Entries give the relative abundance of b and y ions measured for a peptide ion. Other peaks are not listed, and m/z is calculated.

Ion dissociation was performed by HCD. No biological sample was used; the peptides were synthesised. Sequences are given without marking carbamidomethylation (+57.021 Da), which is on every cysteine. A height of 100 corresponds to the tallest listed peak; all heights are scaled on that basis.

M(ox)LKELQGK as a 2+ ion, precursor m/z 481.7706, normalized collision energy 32
815.499: 16 "y(7)"
759.407: 15 "b(6)"
702.414: 100 "y(6)"
631.348: 17 "b(5)"
574.320: 76 "y(5)"
518.264: 20 "b(4)"
445.277: 28 "y(4)"
408.253: 16 "y(7)(2+)"
389.222: 5 "b(3)"
351.711: 21 "y(6)(2+)"
332.193: 15 "y(3)"
261.127: 18 "b(2)"
204.134: 74 "y(2)"
147.113: 39 "y(1)"

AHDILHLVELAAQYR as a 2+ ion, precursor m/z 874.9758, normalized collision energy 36
1540.848: 13 "y(13)"
1312.737: 14 "y(11)"
1199.653: 50 "y(10)"
1062.594: 27 "y(9)"
949.510: 35 "y(8)"
850.442: 18 "y(7)"
721.399: 23 "y(6)"
687.357: 14 "b(6)"
608.315: 13 "y(5)"
550.298: 15 "b(5)"
437.214: 39 "b(4)"
324.130: 100 "b(3)"
209.103: 31 "b(2)"
175.119: 20 "y(1)"

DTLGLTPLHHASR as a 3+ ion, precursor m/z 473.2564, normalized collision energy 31
918.490: 7 "y(8)"
817.443: 43 "y(7)"
720.390: 7 "y(6)"
607.306: 21 "y(5)"
601.344: 41 "y(11)(2+)"
544.802: 100 "y(10)(2+)"
516.291: 11 "y(9)(2+)"
470.247: 25 "y(4)"
459.749: 56 "y(8)(2+)"
409.225: 93 "y(7)(2+)"
387.187: 8 "b(4)"
360.699: 5 "y(6)(2+)"
333.188: 9 "y(3)"
330.166: 3 "b(3)"
304.157: 14 "y(5)(2+)"
262.151: 3 "y(2)"
235.627: 2 "y(4)(2+)"
217.082: 31 "b(2)"
175.119: 11 "y(1)"

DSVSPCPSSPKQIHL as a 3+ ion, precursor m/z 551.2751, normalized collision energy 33
1006.568: 47 "y(9)"
822.483: 9 "y(7)"
735.451: 13 "y(6)"
725.380: 6 "y(13)(2+)"
675.845: 44 "y(12)(2+)"
632.329: 60 "y(11)(2+)"
583.803: 33 "y(10)(2+)"
503.788: 39 "y(9)(2+)"
389.167: 13 "b(4)"
382.245: 5 "y(3)"
368.229: 4 "y(6)(2+)"
302.135: 13 "b(3)"
269.161: 47 "y(2)"
203.066: 35 "b(2)"
132.102: 100 "y(1)"

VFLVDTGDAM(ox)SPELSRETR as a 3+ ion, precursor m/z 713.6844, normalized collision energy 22
1020.489: 12 "y(18)(2+)"
946.955: 58 "y(17)(2+)"
932.443: 11 "b(17)(2+)"
890.413: 66 "y(16)(2+)"
840.878: 100 "y(15)(2+)"
783.365: 31 "y(14)(2+)"
732.841: 34 "y(13)(2+)"
704.330: 7 "y(12)(2+)"
646.817: 14 "y(11)(2+)"
611.298: 5 "y(10)(2+)"
459.297: 12 "b(4)"
360.228: 66 "b(3)"
247.144: 99 "b(2)"

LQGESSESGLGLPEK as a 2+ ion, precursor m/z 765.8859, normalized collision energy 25
1417.681: 3 "y(14)"
1289.622: 100 "y(13)"
1232.600: 8 "y(12)"
1158.564: 18 "b(12)"
1103.558: 37 "y(11)"
1045.480: 6 "b(11)"
1016.526: 17 "y(10)"
988.458: 4 "b(10)"
929.494: 10 "y(9)"
818.353: 2 "b(8)"
800.451: 16 "y(8)"
731.321: 5 "b(7)"
713.419: 10 "y(7)"
709.344: 22 "y(14)(2+)"
656.398: 4 "y(6)"
645.315: 2 "y(13)(2+)"
543.314: 20 "y(5)"
515.246: 4 "b(5)"
486.292: 6 "y(4)"
428.214: 16 "b(4)"
373.208: 83 "y(3)"
299.171: 10 "b(3)"
276.155: 3 "y(2)"
242.150: 79 "b(2)"
147.113: 8 "y(1)"

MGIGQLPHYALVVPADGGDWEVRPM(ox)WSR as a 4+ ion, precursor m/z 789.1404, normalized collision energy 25
1379.750: 9 "b(13)"
1280.682: 12 "b(12)"
1277.618: 2 "y(22)(2+)"
1181.614: 7 "b(11)"
1079.031: 4 "y(19)(2+)"
1076.531: 2 "y(8)"
1068.530: 4 "b(10)"
1043.512: 4 "y(18)(2+)"
1008.171: 9 "y(27)(3+)"
997.492: 3 "b(9)"
986.970: 3 "y(17)(2+)"
951.469: 9 "y(25)(3+)"
947.488: 2 "y(7)"
946.472: 2 "b(19)(2+)"
937.436: 9 "y(16)(2+)"
932.462: 3 "y(24)(3+)"
887.902: 100 "y(15)(2+)"
860.448: 1 "b(17)(2+)"
852.081: 2 "y(22)(3+)"
848.420: 2 "y(6)"
839.376: 11 "y(14)(2+)"
821.414: 1 "b(23)(3+)"
803.857: 9 "y(13)(2+)"
746.344: 12 "y(12)(2+)"
692.318: 2 "y(5)"
690.379: 2 "b(13)(2+)"
640.845: 10 "b(12)(2+)"
631.809: 8 "y(9)(2+)"
625.293: 6 "y(16)(3+)"
600.317: 3 "b(6)"
592.270: 40 "y(15)(3+)"
591.310: 17 "b(11)(2+)"
534.768: 10 "b(10)(2+)"
499.250: 1 "b(9)(2+)"
487.233: 2 "b(5)"
474.248: 3 "y(7)(2+)"
302.153: 3 "b(3)"
189.069: 4 "b(2)"
175.119: 3 "y(1)"

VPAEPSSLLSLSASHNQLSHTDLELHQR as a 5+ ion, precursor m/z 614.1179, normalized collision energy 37
1590.812: 5 "b(16)"
1590.798: 5 "y(13)"
1476.769: 7 "b(15)"
1476.755: 7 "y(12)"
1348.697: 15 "y(11)"
1235.613: 43 "y(10)"
1148.581: 34 "y(9)"
1143.583: 6 "y(20)(2+)"
1087.041: 13 "y(19)(2+)"
1079.050: 5 "b(21)(2+)"
1043.525: 6 "y(18)(2+)"
1011.522: 99 "y(8)"
986.983: 53 "y(17)(2+)"
981.525: 4 "b(10)"
943.467: 20 "y(16)(2+)"
910.474: 92 "y(7)"
907.948: 39 "y(15)(2+)"
894.493: 11 "b(9)"
876.449: 4 "b(25)(3+)"
864.432: 46 "y(14)(2+)"
858.440: 4 "y(23)(3+)"
795.910: 45 "b(16)(2+)"
795.903: 45 "y(13)(2+)"
795.447: 100 "y(6)"
781.409: 81 "b(8)"
762.724: 6 "y(20)(3+)"
738.888: 9 "b(15)(2+)"
738.881: 9 "y(12)(2+)"
725.030: 27 "y(19)(3+)"
719.703: 17 "b(21)(3+)"
696.019: 17 "y(18)(3+)"
682.363: 95 "y(5)"
674.852: 13 "y(11)(2+)"
668.325: 75 "b(7)"
658.324: 65 "y(17)(3+)"
629.314: 22 "y(16)(3+)"
618.310: 28 "y(10)(2+)"
605.635: 26 "y(15)(3+)"
576.624: 26 "y(14)(3+)"
574.794: 30 "y(9)(2+)"
553.320: 94 "y(4)"
506.265: 12 "y(8)(2+)"
494.261: 8 "b(5)"
455.741: 4 "y(7)(2+)"
450.237: 5 "y(11)(3+)"
440.236: 77 "y(3)"
397.208: 82 "b(4)"
341.685: 3 "y(5)(2+)"
303.178: 50 "y(2)"
277.164: 15 "y(4)(2+)"
268.166: 17 "b(3)"
220.622: 13 "y(3)(2+)"
197.128: 33 "b(2)"
175.119: 51 "y(1)"

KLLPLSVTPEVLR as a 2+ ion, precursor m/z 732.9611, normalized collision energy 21
1336.820: 10 "y(12)"
1223.736: 10 "y(11)"
1110.652: 100 "y(10)"
1078.651: 3 "b(10)"
900.515: 12 "y(8)"
852.555: 3 "b(8)"
813.483: 3 "y(7)"
751.508: 7 "b(7)"
652.439: 3 "b(6)"
613.367: 7 "y(5)"
612.372: 37 "y(11)(2+)"
565.407: 4 "b(5)"
555.830: 18 "y(10)(2+)"
516.314: 3 "y(4)"
387.271: 3 "y(3)"
355.270: 62 "b(3)"
242.186: 6 "b(2)"
175.119: 7 "y(1)"

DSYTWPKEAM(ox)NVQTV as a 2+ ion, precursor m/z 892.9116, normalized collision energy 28
1438.631: 31 "b(12)"
1339.562: 21 "b(11)"
1318.646: 12 "y(11)"
1225.519: 22 "b(10)"
1132.567: 100 "y(10)"
1078.484: 14 "b(9)"
1035.514: 5 "y(9)"
1007.447: 17 "b(8)"
834.372: 34 "b(14)(2+)"
783.848: 7 "b(13)(2+)"
778.376: 5 "y(7)"
719.819: 58 "b(12)(2+)"
670.285: 44 "b(11)(2+)"
653.257: 23 "b(5)"
613.263: 14 "b(10)(2+)"
467.177: 98 "b(4)"
366.130: 31 "b(3)"
347.193: 67 "y(3)"
219.134: 78 "y(2)"
118.086: 27 "y(1)"

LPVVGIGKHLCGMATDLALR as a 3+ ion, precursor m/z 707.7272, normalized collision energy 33
1542.788: 4 "y(14)"
1357.672: 24 "y(12)"
1220.613: 33 "y(11)"
1107.529: 52 "y(10)"
1004.545: 21 "y(19)(2+)"
956.019: 35 "y(18)(2+)"
947.498: 44 "y(9)"
906.485: 100 "y(17)(2+)"
890.476: 16 "y(8)"
856.950: 85 "y(16)(2+)"
828.440: 14 "y(15)(2+)"
771.898: 31 "y(14)(2+)"
759.436: 18 "y(7)"
743.387: 9 "y(13)(2+)"
688.399: 17 "y(6)"
679.339: 30 "y(12)(2+)"
587.351: 4 "y(5)"
472.324: 39 "y(4)"
466.302: 7 "b(5)"
451.285: 5 "b(9)(2+)"
409.281: 9 "b(4)"
310.213: 25 "b(3)"
288.203: 4 "y(2)"
211.144: 56 "b(2)"
175.119: 24 "y(1)"